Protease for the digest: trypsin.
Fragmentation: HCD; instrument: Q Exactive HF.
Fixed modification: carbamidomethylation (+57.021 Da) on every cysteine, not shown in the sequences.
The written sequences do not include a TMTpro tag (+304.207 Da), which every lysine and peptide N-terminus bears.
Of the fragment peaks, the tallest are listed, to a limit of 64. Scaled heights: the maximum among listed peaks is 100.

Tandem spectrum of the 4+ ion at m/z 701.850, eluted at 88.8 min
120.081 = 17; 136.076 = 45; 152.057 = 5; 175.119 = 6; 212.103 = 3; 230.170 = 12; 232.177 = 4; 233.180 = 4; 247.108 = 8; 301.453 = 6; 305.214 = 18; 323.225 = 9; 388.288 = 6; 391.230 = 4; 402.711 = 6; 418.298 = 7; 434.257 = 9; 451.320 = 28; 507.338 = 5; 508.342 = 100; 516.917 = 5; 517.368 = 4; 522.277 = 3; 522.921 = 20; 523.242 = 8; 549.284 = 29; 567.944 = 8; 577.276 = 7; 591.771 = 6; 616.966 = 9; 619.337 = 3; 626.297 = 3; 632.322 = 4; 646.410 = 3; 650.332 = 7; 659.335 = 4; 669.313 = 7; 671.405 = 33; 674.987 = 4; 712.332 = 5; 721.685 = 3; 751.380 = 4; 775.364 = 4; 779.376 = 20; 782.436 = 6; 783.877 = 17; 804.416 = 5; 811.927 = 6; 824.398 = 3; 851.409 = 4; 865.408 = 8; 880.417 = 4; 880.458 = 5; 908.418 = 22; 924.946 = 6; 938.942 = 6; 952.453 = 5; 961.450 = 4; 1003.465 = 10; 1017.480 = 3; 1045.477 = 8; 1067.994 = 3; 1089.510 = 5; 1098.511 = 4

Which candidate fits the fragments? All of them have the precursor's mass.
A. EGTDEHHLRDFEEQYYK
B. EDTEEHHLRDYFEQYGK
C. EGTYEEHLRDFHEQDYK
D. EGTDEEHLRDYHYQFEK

Option: B; peptide: EDTEEHHLRDYFEQYGK. b and y ions matched in the spectrum: 2 for A, 21 for B, 3 for C and 2 for D.

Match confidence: 99%
Fragment annotation:
immonium F	120.081
immonium Y	136.076
intact tag	305.214
b1	434.257
y1	451.320
y2	508.342
HLRD internal	522.277
b10+++	522.921
b6++	523.242
b2	549.284
b11+++	577.276
b7++	591.771
b12+++	626.297
b3-H2O	632.322
b3	650.332
b13+++	669.313
y3	671.405
a4	751.380
b10-NH3++	775.364
b4	779.376
y4-NH3	782.436
b10++	783.877
y10++	811.927
b11++	865.408
a5	880.417
y11++	880.458
b5	908.418
b12++	938.942
b13++	1003.465
a6	1017.480
b6	1045.477